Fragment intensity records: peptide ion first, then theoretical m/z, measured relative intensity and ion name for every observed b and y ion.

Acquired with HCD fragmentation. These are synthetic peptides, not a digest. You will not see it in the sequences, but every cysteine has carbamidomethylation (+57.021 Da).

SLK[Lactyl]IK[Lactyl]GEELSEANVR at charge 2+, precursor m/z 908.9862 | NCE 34
175.119 210 y1
201.123 130 b2
274.187 48 y2
388.230 59 y3
401.239 903 b3
459.267 152 y4
514.324 143 b4
588.310 95 y5
675.342 252 y6
714.440 20 b5
788.426 199 y7
917.469 212 y8
1046.511 127 y9
1103.533 999 y10
1303.649 870 y11
1416.733 436 y12
1616.849 27 y13

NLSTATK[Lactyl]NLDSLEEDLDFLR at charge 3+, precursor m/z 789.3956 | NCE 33
175.119 463 y1
228.134 714 b2
435.271 403 y3
550.298 167 y4
663.382 306 y5
778.409 270 y6
907.452 629 y7
1036.495 999 y8
1149.579 346 y9
1236.611 741 y10
1351.638 780 y11

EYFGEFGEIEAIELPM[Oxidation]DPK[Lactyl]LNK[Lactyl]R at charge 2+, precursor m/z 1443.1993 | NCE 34
175.119 60 y1
293.113 50 b2
375.235 42 y2
440.182 20 b3
489.278 74 y3
497.203 34 b4
602.362 41 y4
626.246 38 b5
773.314 21 b6
830.336 23 b7
899.531 999 y6
959.378 44 b8
1014.558 37 y7
1072.462 30 b9
1161.593 9 y8
1201.505 12 b10
1258.646 277 y9
1272.542 20 b11
1371.730 78 y10
1500.773 64 y11
1613.857 36 y12
1684.894 27 y13
1813.936 22 y14

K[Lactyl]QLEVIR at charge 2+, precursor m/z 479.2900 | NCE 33
175.119 335 y1
288.203 83 y2
329.182 242 b2
379.232 16 y6++
387.271 153 y3
442.266 70 b3
516.314 295 y4
571.309 17 b4
629.398 999 y5
670.377 10 b5
757.457 401 y6

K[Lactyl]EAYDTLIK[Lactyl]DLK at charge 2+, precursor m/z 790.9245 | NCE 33
147.113 566 y1
260.197 398 y2
330.166 940 b2
375.224 218 y3
401.203 697 b3
564.266 134 b4
575.340 437 y4
688.424 248 y5
801.508 999 y6
893.425 154 b7
902.556 297 y7
1017.583 451 y8
1180.646 346 y9
1251.683 736 y10

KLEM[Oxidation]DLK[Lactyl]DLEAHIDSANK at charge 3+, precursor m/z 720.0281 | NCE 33
147.113 999 y1
242.186 111 b2
261.156 274 y2
392.701 215 y7++
419.225 214 y4
428.220 176 y8++
531.263 220 b8++
534.252 253 y5
633.291 156 b5
647.336 326 y6
756.374 530 b12++
763.396 327 y13++
784.395 353 y7
812.916 102 b13++
855.432 302 y8
870.430 388 b14++
894.428 112 y15++
949.464 144 b16++
984.474 261 y9
1061.518 346 b8
1212.585 206 y11
1374.682 278 b11

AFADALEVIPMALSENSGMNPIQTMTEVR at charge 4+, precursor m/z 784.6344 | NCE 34
175.119 222 y1
219.113 161 b2
274.187 177 y2
290.150 37 b3
403.230 80 y3
405.177 116 b4
476.214 116 b5
504.278 187 y4
537.784 84 y9++
589.298 75 b6
635.318 186 y5
718.341 212 b7
736.366 384 y6
817.409 236 b8
864.424 999 y7
930.493 150 b9
977.508 115 y8
1027.546 41 b10
1074.561 559 y9
1188.604 147 y10
1376.666 43 y12

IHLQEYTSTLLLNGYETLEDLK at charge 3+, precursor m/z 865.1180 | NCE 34
147.113 383 y1
251.150 390 b2
260.197 527 y2
311.171 69 b5++
364.234 250 b3
375.224 307 y3
392.703 56 b6++
443.227 332 b7++
486.743 37 b8++
492.293 150 b4
504.266 347 y4
591.288 38 y10++
617.350 261 y5
621.336 487 b5
718.398 475 y6
784.399 470 b6
847.441 412 y7
885.446 458 b7
972.479 215 b8
1010.504 333 y8
1045.544 43 b18++
1067.526 853 y9
1073.526 429 b9
1167.579 41 b20++
1181.568 999 y10
1186.610 465 b10
1294.652 416 y11
1299.694 338 b11
1407.737 180 y12
1412.778 57 b12

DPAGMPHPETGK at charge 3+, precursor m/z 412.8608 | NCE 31
147.113 999 y1
204.134 819 y2
213.087 265 b2
266.142 180 y5++
284.124 194 b3
334.672 88 y6++
341.146 128 b4
383.198 481 y7++
434.225 17 y4
448.718 24 y8++
472.186 73 b5
477.229 177 y9++
512.748 338 y10++
531.277 612 y5
561.274 130 y11++
668.336 79 y6
765.389 313 y7
953.451 12 y9

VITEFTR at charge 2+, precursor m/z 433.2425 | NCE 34
175.119 279 y1
213.160 108 b2
276.167 33 y2
314.207 104 b3
423.235 262 y3
552.278 159 y4
653.325 999 y5
766.409 212 y6